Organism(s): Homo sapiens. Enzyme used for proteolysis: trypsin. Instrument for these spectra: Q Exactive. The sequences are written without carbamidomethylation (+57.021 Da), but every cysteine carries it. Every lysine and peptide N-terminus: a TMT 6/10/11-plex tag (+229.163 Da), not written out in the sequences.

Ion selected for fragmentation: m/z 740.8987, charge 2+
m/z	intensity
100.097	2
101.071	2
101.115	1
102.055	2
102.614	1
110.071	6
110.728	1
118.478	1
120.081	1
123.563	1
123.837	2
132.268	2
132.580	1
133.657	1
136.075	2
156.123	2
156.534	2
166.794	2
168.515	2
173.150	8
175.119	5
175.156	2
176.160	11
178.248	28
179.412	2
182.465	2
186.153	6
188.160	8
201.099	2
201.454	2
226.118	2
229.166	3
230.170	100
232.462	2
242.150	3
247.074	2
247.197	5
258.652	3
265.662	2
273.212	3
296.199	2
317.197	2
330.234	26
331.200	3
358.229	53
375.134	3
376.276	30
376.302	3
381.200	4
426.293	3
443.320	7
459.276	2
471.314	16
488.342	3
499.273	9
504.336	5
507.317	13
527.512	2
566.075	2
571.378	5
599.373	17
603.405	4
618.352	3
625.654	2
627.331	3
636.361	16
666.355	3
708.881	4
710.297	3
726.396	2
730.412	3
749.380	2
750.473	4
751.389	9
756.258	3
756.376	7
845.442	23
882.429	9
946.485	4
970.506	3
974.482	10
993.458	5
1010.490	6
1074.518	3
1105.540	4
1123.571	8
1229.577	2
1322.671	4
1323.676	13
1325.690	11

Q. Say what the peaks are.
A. 376.28 y1 | 507.32 y2 | 636.36 y3 | 751.39 y4 | 882.43 y5 | 1010.49 y6 | 1123.57 y7 | 358.23 b1 | 471.31 b2 | 599.37 b3 | 730.41 b4 | 845.44 b5 | 974.48 b6 | 618.35 y3-H2O | 993.46 y6-NH3 | 330.23 a1 | 443.32 a2 | 571.38 a3 | 946.49 a6 | 242.15 internal-LQ | 247.07 internal-MD | 375.13 internal-QMD | 101.07 imm. Q | 102.06 imm. E | 230.17 cleaved tag

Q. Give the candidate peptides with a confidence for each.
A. QLQMDEMK [0.99]